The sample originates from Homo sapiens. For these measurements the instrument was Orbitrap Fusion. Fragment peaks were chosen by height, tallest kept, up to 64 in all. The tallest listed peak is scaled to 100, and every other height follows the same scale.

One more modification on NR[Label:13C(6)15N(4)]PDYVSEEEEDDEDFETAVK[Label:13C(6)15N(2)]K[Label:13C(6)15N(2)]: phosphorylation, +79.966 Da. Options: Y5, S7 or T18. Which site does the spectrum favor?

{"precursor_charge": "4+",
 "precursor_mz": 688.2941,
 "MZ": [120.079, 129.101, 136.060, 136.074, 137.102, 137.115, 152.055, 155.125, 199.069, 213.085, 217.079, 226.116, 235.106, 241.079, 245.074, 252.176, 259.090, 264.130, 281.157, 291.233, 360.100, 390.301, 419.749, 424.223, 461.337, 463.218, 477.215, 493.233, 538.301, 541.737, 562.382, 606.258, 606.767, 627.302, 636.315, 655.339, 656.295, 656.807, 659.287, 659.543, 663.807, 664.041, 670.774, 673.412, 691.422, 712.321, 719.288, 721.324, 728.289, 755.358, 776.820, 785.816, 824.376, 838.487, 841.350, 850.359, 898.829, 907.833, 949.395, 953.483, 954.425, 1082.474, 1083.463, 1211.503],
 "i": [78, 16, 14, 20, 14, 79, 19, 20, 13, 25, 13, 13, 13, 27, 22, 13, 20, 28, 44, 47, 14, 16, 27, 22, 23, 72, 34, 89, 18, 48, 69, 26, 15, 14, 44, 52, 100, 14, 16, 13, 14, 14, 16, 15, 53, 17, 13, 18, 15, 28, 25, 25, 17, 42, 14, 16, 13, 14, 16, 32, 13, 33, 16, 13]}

S7 is the site: NR[Label:13C(6)15N(4)]PDYVS[Phospho]EEEEDDEDFETAVK[Label:13C(6)15N(2)]K[Label:13C(6)15N(2)]. The site that agrees with b5 at 656.295 and b6 at 755.358 is S7 and not Y5. The ion evidence from y5 at 562.382, y6 at 691.422 and y7 at 838.487 matches a modified S7 and not a modification on T18.

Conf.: high, 99%
Marked peaks: y1 (155.13), y2 (291.23), y3 (390.30), y4 (461.34), y5 (562.38), y6 (691.42), y7 (838.49), y7^2+ (419.75), y11^2+ (656.81), y12^2+ (721.32), y14^2+ (850.36), b2 (281.16), b4 (493.23), b5 (656.30), b6 (755.36), y1-H2O (137.12), y6-H2O (673.41), y12-H2O^2+ (712.32), y16-H3PO4^2+ (949.40), b2-NH3 (264.13), b7-H3PO4 (824.38), b8-H3PO4^2+ (477.22), b9-H3PO4 (1082.47), b9-H3PO4^2+ (541.74), b10-H3PO4 (1211.50), b10-H3PO4^2+ (606.26), b11-H3PO4^2+ (670.77), b12-H3PO4^2+ (728.29), b15-H3PO4^2+ (907.83), int. PD (213.09), int. ED-CO (217.08), int. EE-H2O (241.08), int. ED (245.07), int. EE (259.09), int. EDD (360.10), imm. F (120.08), imm. Y (136.07), b10-H3PO4^2+ iso1 (606.77), b9-H3PO4 iso1 (1083.46)